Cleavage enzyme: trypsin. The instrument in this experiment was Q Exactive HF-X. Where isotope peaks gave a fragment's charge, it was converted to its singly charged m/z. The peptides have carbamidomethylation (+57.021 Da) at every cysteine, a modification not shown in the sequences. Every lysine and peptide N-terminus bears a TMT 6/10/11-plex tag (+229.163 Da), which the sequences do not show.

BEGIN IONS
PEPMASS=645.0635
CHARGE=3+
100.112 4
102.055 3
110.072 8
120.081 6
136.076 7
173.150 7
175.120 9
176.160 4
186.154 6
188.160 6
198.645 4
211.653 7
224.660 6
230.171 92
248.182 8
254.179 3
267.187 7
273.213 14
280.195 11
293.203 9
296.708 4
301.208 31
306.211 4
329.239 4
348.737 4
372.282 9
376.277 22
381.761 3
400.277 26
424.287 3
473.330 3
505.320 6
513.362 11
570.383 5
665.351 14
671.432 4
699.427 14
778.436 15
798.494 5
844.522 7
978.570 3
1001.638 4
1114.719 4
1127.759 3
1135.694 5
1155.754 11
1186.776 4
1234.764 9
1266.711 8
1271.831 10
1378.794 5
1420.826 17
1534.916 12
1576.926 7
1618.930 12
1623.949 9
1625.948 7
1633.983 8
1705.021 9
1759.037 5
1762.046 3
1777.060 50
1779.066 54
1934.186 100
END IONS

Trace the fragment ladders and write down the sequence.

Given a precursor m/z of 645.0635 and a charge of 3+, the neutral mass equals 1932.169 Da.

Series: y; read from: C-terminus; start: water plus a proton (19.018):
y1 376.277: +357.259 = K(+229.16)
y2 505.320: +129.043 = E
y3 665.351: +160.031 = C(+57.02)
y4 778.436: +113.085 = L/I
y5 1135.694: +357.258 = K(+229.16)
y6 1234.764: +99.070 = V
y? 1420.826: +186.062 = possibly W, or A + D, or E + G (order not shown)
Interval from the last y ion to the full peptide (MH+): 512.35 = an unread stretch

b ions in order from the N-terminus, measured from a proton (1.007):
b1 301.208: +300.201 = A with the terminal +229.16
b2 400.277: +99.069 = V
b3 513.362: +113.085 = L/I
b4 570.383: +57.021 = G
b5 699.427: +129.044 = E
b6 798.494: +99.067 = V
b7 1155.754: +357.260 = K(+229.16)

The assignment is AVLGEVKLCEK, and calculation gives its mass as 1932.169 Da. The ladders do not distinguish L from I.

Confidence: very strong, 99%
Annotation:
mz,ion
102.055,immonium E
230.171,cleaved tag
273.213,a1
301.208,b1
372.282,a2
376.277,y1
400.277,b2
505.320,y2
513.362,b3
570.383,b4
665.351,y3
671.432,a5
699.427,b5
778.436,y4
798.494,b6
1127.759,a7
1135.694,y5
1155.754,b7
1234.764,y6
1420.826,y8